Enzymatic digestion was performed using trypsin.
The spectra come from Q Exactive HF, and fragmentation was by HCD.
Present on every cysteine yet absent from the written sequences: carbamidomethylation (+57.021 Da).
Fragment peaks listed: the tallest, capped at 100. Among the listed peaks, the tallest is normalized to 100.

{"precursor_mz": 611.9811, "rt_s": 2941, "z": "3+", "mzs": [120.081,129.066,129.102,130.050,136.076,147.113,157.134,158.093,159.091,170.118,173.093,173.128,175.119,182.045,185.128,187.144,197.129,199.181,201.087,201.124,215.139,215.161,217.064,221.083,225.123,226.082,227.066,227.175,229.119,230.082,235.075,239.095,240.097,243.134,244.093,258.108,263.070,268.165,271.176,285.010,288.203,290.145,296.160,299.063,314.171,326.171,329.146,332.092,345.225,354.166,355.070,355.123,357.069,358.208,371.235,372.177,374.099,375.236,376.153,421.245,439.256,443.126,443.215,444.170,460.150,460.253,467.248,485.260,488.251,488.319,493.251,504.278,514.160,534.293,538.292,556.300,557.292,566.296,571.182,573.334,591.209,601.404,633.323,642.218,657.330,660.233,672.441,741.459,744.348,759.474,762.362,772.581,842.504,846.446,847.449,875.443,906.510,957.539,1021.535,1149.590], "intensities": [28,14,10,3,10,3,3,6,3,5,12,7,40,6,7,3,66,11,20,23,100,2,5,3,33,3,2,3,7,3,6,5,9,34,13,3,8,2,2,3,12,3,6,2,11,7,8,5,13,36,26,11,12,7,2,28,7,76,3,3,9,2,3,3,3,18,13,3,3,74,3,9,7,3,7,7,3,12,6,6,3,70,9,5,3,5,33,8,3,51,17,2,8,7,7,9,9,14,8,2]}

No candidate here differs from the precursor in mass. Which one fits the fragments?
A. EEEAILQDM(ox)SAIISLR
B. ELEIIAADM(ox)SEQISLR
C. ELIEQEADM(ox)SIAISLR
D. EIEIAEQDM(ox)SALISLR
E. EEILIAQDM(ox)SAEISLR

D
Series b and y, matched ions: 10 for A, 7 for B, 10 for C, 14 for D and 6 for E.

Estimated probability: 0.99
Peak annotations: 215.14 a2; 375.24 y3; 488.32 y4; 601.40 y5; 759.47 y7; 175.12 y1; 354.17 b3-H2O; 243.13 b2; 672.44 y6; 225.12 b2-H2O; 372.18 b3; 201.12 int. IS; 201.09 int. AE; 957.54 y9-CH4SO; 244.09 int. QD; 467.25 b4-H2O; 288.20 y2; 173.09 int. AE-CO; 566.30 y10-H2O++; 314.17 int. EIA; 199.18 int. LI-CO; 240.10 int. EQ-H2O; 906.51 y8; 741.46 y7-H2O; 263.07 int. DM(ox); 329.15 int. AEQ; 1021.54 y9; 185.13 int. IA; 358.21 y3-NH3; 173.13 int. IS-CO; 538.29 b5-H2O; 556.30 b5; 158.09 y1-NH3; 235.08 int. M(ox)S; 296.16 int. EIA-H2O; 217.06 int. M(ox)S-H2O; 444.17 int. AEQD; 443.22 int. EIAE; 485.26 b4; 227.18 int. LI; 157.13 int. IA-CO; 258.11 int. EQ; 371.24 y7-H2O++; 1149.59 y10; 271.18 y2-NH3